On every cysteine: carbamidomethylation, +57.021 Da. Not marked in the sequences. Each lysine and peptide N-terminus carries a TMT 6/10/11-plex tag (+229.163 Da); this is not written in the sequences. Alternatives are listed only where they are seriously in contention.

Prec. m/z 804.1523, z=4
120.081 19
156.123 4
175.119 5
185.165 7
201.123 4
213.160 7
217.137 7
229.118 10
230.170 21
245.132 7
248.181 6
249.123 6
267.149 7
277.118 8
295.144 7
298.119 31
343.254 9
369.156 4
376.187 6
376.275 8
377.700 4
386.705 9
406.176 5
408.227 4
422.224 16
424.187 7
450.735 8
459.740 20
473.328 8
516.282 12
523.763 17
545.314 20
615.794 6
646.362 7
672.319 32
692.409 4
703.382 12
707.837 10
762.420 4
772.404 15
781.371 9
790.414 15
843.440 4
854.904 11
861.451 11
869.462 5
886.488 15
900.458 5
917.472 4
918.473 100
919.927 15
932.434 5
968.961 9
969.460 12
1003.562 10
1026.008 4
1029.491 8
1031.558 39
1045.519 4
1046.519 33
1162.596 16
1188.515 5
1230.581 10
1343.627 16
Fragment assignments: 175.119 y1 +R; 692.409 y3 +CK; 886.488 y5 +GH; 1046.519 y6 +C; 523.763 y6 2+; 343.254 b1 +I; 545.314 b3 +SD; 646.362 b4 +T; 703.382 b5 +G; 790.414 b6 +S; 861.451 b7 +A; 918.473 b8 +G; 1031.558 b9 +L; 869.462 y5-NH3; 1029.491 y6-NH3; 772.404 b6-H2O; 843.440 b7-H2O; 900.458 b8-H2O; 762.420 a6; 1003.562 a9; 185.165 int. LV-CO; 201.123 int. VE-CO; 213.160 int. LV; 229.118 int. VE; 249.123 int. EF-CO; 267.149 int. FF-CO; 277.118 int. EF; 295.144 int. FF; 376.187 int. VEF; 406.176 int. EFF-H2O; 424.187 int. EFF; 120.081 imm(F); 230.170 whole tag
Possible peptides:
* ISDTGSAGLM(+15.99)LVEFFAPWCGHCKR	likely
* ISDTGSAGLMLVEFFAPW(+15.99)CGHCKR	long shot
The doubt is over which residue is modified.
Protein: Protein disulfide-isomerase A3 (PDIA3, P30101); Residues: 39-62; Neutral mass: 3212.580 Da

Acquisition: The biological source of the sample is Homo sapiens. Protein cleavage by trypsin. Spectra were acquired by HCD fragmentation; the instrument was Q Exactive.